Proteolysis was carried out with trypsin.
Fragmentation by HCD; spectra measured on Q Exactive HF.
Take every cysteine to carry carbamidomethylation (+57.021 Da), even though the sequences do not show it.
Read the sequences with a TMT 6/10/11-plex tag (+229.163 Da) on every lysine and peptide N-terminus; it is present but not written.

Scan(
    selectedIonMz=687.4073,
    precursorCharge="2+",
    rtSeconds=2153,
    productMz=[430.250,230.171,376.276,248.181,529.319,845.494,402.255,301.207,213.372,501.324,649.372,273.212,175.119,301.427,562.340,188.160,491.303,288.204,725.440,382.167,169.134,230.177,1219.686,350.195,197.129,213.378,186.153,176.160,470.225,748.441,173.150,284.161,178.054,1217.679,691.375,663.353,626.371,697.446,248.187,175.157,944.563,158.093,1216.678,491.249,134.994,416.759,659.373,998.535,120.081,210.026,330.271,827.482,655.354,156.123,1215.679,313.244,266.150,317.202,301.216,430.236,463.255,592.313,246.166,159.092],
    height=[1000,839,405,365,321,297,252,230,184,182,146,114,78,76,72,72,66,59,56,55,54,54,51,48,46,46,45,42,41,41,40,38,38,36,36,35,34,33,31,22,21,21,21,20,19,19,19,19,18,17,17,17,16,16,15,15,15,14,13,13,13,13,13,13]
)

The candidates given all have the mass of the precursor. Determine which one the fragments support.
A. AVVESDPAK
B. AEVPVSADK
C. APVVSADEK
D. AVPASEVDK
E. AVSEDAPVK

(B)
b and y ions that find a matching peak: 3 for A, 13 for B, 4 for C, 4 for D and 3 for E.

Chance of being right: 0.99
Annotated peaks: 430.250 (b2), 230.171 (tag ion), 376.276 (y1), 529.319 (b3), 845.494 (y6), 402.255 (a2), 301.207 (b1), 501.324 (a3), 649.372 (y4), 273.212 (a1), 562.340 (y3), 491.303 (y2), 725.440 (b5), 169.134 (internal VP-CO), 197.129 (internal VP), 470.225 (internal PVSAD), 748.441 (y5), 284.161 (internal PVS), 626.371 (b4), 697.446 (a5), 944.563 (y7), 998.535 (b8), 827.482 (y6-H2O), 266.150 (internal PVS-H2O)